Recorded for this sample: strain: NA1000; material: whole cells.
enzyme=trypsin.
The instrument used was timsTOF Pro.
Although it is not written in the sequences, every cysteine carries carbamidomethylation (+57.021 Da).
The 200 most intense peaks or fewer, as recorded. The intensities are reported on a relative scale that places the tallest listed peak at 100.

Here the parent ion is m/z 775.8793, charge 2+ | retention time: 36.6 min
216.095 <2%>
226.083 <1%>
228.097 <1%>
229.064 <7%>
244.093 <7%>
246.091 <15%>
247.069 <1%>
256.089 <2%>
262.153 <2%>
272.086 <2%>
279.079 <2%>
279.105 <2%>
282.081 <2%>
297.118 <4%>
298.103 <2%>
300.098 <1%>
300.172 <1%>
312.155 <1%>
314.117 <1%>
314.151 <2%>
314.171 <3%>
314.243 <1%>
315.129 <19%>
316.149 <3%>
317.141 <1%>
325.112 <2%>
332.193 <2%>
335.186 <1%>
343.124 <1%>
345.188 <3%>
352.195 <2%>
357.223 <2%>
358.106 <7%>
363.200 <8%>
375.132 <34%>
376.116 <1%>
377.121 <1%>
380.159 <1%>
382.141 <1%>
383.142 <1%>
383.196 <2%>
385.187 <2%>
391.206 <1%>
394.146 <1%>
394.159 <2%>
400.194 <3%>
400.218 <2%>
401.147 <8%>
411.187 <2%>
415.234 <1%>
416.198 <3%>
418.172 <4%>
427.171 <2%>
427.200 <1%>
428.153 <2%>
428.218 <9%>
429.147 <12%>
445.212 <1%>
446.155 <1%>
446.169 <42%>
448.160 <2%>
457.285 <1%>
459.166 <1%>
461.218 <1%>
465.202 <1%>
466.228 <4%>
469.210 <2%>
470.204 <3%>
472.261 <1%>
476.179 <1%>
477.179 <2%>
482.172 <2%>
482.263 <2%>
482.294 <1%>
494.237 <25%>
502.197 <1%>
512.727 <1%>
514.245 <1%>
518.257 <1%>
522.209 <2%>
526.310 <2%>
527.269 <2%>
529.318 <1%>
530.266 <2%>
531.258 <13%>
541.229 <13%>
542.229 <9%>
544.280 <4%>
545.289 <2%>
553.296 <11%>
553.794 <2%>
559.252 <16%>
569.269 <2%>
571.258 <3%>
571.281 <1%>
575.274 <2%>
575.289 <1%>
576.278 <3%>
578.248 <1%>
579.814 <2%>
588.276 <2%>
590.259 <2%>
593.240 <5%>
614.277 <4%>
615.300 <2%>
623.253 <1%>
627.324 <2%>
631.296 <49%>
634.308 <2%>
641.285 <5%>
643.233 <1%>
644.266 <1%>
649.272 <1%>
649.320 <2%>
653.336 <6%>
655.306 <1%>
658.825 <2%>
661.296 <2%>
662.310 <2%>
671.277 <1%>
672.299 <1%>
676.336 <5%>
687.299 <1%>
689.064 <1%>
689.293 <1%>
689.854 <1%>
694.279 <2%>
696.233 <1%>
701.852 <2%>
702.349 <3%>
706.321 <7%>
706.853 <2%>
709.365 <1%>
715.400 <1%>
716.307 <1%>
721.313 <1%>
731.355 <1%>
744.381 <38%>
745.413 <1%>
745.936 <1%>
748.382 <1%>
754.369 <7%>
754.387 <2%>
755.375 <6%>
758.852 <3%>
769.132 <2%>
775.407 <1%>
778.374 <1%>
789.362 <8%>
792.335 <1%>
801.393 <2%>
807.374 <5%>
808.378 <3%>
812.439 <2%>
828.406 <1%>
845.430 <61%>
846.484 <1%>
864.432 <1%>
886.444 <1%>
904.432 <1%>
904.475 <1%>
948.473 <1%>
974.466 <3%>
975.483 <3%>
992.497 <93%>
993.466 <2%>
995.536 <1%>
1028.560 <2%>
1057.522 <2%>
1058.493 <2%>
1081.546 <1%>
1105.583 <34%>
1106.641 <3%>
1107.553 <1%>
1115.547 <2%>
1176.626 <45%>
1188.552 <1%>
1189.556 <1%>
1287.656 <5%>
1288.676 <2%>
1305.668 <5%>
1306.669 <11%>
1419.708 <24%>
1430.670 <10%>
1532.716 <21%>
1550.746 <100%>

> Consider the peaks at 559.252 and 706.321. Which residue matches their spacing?
That is a gap of 147.069, so it matches phenylalanine (F) (residue mass 147.068).

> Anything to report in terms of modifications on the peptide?
Negative.

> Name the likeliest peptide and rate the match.
MNEALFTIHMTSR
Confidence: 0.99

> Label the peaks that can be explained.
internal NE-H2O (226.083); b(2)-NH3 (229.064); internal NE (244.093); b(2) (246.091); y(2) (262.153); internal NEA-H2O (297.118); internal EAL (314.171); internal NEA (315.129); y(3)-H2O (345.188); b(3)-NH3 (358.106); y(3) (363.200); b(3) (375.132); a(4) (418.172); b(4)-H2O (428.153); b(4)-NH3 (429.147); b(4) (446.169); y(4) (494.237); a(5) (531.258); y(9)-H2O 2+ (544.280); y(9) 2+ (553.296); y(9) 2+ 13C (553.794); b(5) (559.252); y(10)-H2O 2+ (579.814); y(5)-NH3 (614.277); y(5) (631.296); y(11) 2+ (653.336); b(6)-NH3 (689.293); y(12)-NH3 2+ (701.852); y(12)-NH3 2+ 13C (702.349); b(6) (706.321); y(6) (744.381); b(7)-H2O (789.362); b(7) (807.374); b(7) 13C (808.378); y(7)-NH3 (828.406); y(7) (845.430); y(8)-NH3 (975.483); y(8) (992.497); b(9) (1057.522); y(9) (1105.583); y(10) (1176.626); b(10) (1188.552); b(10) 13C (1189.556); y(11)-H2O (1287.656); y(11) (1305.668); y(12) (1419.708); precursor (1550.746)

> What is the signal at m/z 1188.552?
The peak at m/z 1188.552 is b(10): the first 10 residues (MNEALFTIHM), charge 1+.

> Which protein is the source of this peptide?
Transmembrane protein (CCNA_00503, A0A0H3C3W3), residues 35 to 47.